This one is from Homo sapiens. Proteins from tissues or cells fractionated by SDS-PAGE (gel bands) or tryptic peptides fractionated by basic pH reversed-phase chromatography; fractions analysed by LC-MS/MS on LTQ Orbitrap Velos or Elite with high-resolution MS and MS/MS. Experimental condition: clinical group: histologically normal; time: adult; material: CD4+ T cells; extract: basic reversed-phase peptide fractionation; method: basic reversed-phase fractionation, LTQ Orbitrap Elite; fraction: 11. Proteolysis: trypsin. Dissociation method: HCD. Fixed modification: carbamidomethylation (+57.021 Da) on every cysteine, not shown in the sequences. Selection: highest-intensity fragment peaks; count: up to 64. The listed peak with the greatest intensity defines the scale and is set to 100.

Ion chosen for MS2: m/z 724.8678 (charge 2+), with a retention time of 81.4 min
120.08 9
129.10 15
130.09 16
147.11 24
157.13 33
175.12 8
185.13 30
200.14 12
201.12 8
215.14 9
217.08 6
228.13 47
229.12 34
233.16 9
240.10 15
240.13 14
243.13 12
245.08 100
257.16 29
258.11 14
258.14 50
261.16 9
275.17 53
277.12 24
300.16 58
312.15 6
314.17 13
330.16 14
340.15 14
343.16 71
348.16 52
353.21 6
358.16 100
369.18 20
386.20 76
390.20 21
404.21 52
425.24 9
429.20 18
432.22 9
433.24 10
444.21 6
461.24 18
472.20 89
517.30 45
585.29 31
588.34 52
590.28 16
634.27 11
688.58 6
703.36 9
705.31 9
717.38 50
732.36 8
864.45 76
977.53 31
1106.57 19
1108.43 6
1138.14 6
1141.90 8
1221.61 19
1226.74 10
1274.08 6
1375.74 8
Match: (+43.01)-ALDELFEAIEQK 0.99
PTMs: carbamylation on the N-terminus
Error: +1.1 ppm
Order not shown by the fragments: A1-L2
Fragment annotation: 245.08 int(DE), 358.16 int(LDE), 472.20 b_4, 864.45 y_7, 386.20 y_3-H2O, 343.16 b_3, 275.17 y_2, 588.34 y_5, 348.16 int(FEA), 404.21 y_3, 717.38 y_6, 258.14 y_2-NH3, 228.13 b_2, 517.30 y_4, 229.12 int(LD), 157.13 int(AI-CO), 585.29 b_5, 977.53 y_8, 185.13 int(AI), 257.16 y_2-H2O, 277.12 int(FE), 147.11 y_1, 390.20 int(ELF), 1106.57 y_9, 1221.61 y_10, 461.24 int(LFEA), 130.09 y_1-NH3, 129.10 y_1-H2O, 240.10 int(EQ-H2O), 340.15 int(LDE-H2O), 258.11 int(EQ), 314.17 int(EAI), 243.13 int(EL), 200.14 a_2, 233.16 int(LF-CO), 215.14 int(EL-CO), 261.16 int(LF), 120.08 imm. F, 732.36 b_6, 201.12 int(LD-CO), 444.21 a_4, 217.08 int(DE-CO)